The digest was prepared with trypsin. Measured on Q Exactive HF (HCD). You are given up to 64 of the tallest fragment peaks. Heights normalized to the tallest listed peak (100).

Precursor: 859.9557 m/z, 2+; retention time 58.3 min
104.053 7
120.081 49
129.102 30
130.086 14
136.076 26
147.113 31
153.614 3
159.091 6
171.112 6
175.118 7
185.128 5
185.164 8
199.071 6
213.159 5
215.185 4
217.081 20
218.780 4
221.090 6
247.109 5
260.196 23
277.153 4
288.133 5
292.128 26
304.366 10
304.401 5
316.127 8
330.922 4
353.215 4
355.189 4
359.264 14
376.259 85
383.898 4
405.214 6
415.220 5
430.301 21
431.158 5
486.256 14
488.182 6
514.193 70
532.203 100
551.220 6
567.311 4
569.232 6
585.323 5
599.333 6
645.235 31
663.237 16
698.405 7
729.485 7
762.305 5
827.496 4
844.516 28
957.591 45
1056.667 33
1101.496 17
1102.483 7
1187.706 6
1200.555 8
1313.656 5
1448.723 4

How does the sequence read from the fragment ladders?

The precursor ion (m/z 859.9557, charge 2+) has a neutral mass of 1717.897 Da.

y ladder (C-terminus first), start = water + proton (19.018):
y1 147.113: +128.095 = K
y2 260.196: +113.083 = L/I
y3 359.264: +99.068 = V
y4 430.301: +71.037 = A
y? 729.485: +299.184 = an unassigned stretch
y? 844.516: +115.031 = D
y? 957.591: +113.075 = L/I
y? 1056.667: +99.076 = V
y? 1187.706: +131.039 = M
What remains between the final y ion and the whole peptide (MH+)? 531.20 = an unassigned stretch

Start at 1.007 (a proton) and follow the b series from the N-terminus:
b? 316.127: +315.120 = perhaps E + W (order unknown)
b? 431.158: +115.031 = D
b? 532.203: +101.045 = T
b? 663.237: +131.034 = M
b? 762.305: +99.068 = V

The steps fix (315.120 Da)DTMVLD(299.184 Da)AVLK, where a mass stands for residues that they leave open. Any L could be I.

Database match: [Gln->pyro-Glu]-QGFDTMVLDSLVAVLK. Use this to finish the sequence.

[Gln->pyro-Glu]-QGF weighs 315.122, for the gap of 315.120.
SLV weighs 299.185, for the gap of 299.184.
The whole peptide comes to 1717.896 Da, against 1717.897 measured.

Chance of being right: 0.99
Assignments: 532.20: b5+, 514.19: b5-H2O+, 120.08: Imm-F, 957.59: y9+, 1056.67: y10+, 645.24: b6-H2O+, 147.11: y1+, 129.10: y1-H2O+, 844.52: y8+, 260.20: y2+, 430.30: y4+, 217.08: int(DT), 663.24: b6+, 359.26: y3+, 130.09: y1-NH3+, 316.13: b3+, 185.16: int(VL-CO), 104.05: Imm-M, 729.49: y7+, 171.11: int(VA), 199.07: int(DT-H2O), 1187.71: y11+, 213.16: int(VL), 762.31: b7+, 431.16: b4+, 288.13: a3+, 415.22: int(VLDS), 827.50: y8-NH3+